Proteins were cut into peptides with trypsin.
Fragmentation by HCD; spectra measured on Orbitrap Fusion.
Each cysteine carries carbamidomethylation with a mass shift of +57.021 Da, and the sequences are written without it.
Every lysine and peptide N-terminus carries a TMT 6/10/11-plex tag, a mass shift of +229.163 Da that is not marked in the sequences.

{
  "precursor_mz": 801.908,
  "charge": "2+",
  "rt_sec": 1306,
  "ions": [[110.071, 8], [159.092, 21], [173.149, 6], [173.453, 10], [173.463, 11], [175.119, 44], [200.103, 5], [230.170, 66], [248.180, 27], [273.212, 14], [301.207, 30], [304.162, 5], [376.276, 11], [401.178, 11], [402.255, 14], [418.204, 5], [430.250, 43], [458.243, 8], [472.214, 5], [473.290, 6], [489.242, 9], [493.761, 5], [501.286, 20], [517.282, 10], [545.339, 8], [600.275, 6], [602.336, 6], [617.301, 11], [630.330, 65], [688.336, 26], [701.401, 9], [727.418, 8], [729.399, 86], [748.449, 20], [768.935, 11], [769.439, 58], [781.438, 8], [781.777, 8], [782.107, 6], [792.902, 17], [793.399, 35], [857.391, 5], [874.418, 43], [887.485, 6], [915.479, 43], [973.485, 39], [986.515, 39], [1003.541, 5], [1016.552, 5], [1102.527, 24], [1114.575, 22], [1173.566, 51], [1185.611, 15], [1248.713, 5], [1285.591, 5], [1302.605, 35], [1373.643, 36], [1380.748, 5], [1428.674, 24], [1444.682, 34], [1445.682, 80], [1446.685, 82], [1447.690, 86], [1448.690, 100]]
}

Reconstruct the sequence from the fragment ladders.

For the precursor at m/z 801.908 in charge state 2+, the neutral mass is 1601.801 Da.

Starting from water plus a proton (19.018), the y series reads from the C-terminus:
y1 175.119: +156.101 = R
y2 304.162: +129.043 = E
y3 418.204: +114.042 = N
y4 489.242: +71.038 = A
y5 617.301: +128.059 = Q
y6 688.336: +71.035 = A
y7 874.418: +186.082 = W
y8 973.485: +99.067 = V
y9 1102.527: +129.042 = E
y10 1173.566: +71.039 = A
y11 1302.605: +129.039 = E
Subtracting the last y ion from MH+: 300.20 = A with the terminal +229.16

Series: b; read from: N-terminus; start: a proton (1.007):
b1 301.207: +300.200 = A with the terminal +229.16
b2 430.250: +129.043 = E
b3 501.286: +71.036 = A
b4 630.330: +129.044 = E
b5 729.399: +99.069 = V
b6 915.479: +186.080 = W
b7 986.515: +71.036 = A
b8 1114.575: +128.060 = Q
b9 1185.611: +71.036 = A
How far from the last b ion to MH+ minus water? 399.19 = unidentified residues

The spectrum is assigned to AEAEVWAQANER, calculated mass 1601.800 Da.

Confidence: confident, 99%
Ions assigned:
159.09 imm(W)
175.12 y1
200.10 internal AQ
230.17 cleaved tag
273.21 a1
301.21 b1
304.16 y2
401.18 y3-NH3
402.26 a2
418.20 y3
430.25 b2
472.21 y4-NH3
473.29 a3
489.24 y4
501.29 b3
600.28 y5-NH3
602.34 a4
617.30 y5
630.33 b4
688.34 y6
701.40 a5
729.40 b5
792.90 p-H2O²⁺
793.40 p-NH3²⁺
857.39 y7-NH3
874.42 y7
887.49 a6
915.48 b6
973.49 y8
986.52 b7
1102.53 y9
1114.58 b8
1173.57 y10
1185.61 b9
1285.59 y11-NH3
1302.61 y11